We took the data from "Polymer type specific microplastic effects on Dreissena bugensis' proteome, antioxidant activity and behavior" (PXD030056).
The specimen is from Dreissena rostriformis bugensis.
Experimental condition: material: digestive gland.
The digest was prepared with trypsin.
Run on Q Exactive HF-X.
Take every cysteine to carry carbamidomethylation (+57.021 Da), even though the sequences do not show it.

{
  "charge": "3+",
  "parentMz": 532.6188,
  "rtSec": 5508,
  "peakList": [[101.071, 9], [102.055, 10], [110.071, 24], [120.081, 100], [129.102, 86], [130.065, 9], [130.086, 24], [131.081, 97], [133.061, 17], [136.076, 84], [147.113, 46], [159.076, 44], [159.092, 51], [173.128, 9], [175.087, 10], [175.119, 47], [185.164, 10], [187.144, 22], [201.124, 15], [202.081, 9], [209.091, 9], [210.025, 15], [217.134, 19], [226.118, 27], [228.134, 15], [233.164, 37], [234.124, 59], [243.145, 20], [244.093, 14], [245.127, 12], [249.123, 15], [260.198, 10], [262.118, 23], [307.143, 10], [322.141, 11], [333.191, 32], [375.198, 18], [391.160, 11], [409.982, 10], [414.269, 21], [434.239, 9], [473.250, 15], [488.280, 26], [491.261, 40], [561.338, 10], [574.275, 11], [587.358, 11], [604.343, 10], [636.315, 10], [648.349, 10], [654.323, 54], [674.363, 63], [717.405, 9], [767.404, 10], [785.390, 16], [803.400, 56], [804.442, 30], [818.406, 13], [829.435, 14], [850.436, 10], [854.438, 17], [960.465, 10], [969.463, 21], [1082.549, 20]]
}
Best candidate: SAINKLDSIYGTWK
Estimated confidence: 99%
Runners-up: none
Molecular formula: C73H114N18O22
Precursor error: -0.6 ppm
Bond coverage: 10 of 13
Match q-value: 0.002
Protein: Large ribosomal subunit protein uL4 C-terminal domain-containing protein (DPMN_106586, A0A9D4QJX5)
Stretches of unproven order: S1-A2, I3-K5
Peaks accounted for: y(1)-H2O = 129.102, y(1)-NH3 = 130.086, a(2) = 131.081, immonium Y = 136.076, y(1) = 147.113, b(2) = 159.076, immonium W = 159.092, int. YGT = 322.141, y(2) = 333.191, y(6)-H2O++ = 375.198, y(3) = 434.239, y(4)-H2O = 473.250, y(4) = 491.261, y(5)-H2O = 636.315, y(5) = 654.323, y(6) = 767.404, b(8) = 829.435, y(7) = 854.438, y(8) = 969.463, y(9) = 1082.549